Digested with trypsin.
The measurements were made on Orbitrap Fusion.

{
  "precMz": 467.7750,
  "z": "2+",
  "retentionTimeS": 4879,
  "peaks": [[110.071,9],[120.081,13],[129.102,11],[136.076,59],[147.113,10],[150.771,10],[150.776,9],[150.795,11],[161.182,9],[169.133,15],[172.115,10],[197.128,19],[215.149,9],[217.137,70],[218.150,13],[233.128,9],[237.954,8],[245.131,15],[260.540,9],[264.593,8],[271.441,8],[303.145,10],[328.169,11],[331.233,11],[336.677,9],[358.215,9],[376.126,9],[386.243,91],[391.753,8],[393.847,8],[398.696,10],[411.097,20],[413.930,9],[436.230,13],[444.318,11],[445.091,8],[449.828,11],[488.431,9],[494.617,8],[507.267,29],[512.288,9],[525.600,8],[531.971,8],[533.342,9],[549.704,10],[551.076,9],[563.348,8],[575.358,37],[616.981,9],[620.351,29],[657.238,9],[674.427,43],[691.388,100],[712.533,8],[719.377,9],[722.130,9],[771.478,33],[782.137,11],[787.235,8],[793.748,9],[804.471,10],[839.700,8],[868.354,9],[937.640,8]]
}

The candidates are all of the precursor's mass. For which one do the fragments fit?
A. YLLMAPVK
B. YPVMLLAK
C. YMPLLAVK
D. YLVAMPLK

B. The number of matched b and y ions is 3 for A, 8 for B, 3 for C and 3 for D.

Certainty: 99%
Assignments: 147.11 -> y1, 218.15 -> y2, 331.23 -> y3, 444.32 -> y4, 575.36 -> y5, 674.43 -> y6, 771.48 -> y7, 386.24 -> y7 2+, 129.10 -> y1-H2O, 233.13 -> a2, 328.17 -> internal PVM, 358.22 -> internal MLL, 136.08 -> immonium Y